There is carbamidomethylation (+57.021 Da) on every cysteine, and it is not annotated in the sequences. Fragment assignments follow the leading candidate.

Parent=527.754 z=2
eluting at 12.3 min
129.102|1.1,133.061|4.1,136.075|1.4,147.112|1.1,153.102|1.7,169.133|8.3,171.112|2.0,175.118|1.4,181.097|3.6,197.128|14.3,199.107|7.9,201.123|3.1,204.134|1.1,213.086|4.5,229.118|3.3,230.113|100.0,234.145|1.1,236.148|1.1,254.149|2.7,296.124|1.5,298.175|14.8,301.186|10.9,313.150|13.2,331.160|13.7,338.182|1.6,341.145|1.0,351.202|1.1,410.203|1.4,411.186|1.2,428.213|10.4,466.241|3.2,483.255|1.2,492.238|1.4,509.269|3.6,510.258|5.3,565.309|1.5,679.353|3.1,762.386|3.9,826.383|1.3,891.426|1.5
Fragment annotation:
175.118,y1
338.182,y2
466.241,y3
565.309,y4
679.353,y5
826.383,y6
229.118,b2
762.386,y6-CH4SO
891.426,y7-CH4SO
201.123,a2
136.075,imm(Y)
ID: VEM[Oxidation]NVQYR - 0.90
Modifications: oxidation on M3; Molecular formula: C44H71N13O15S; Order not fixed by the main ion series: V1-E2

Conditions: The proteins were cleaved with trypsin. Instrument: Q Exactive (fragmentation by HCD).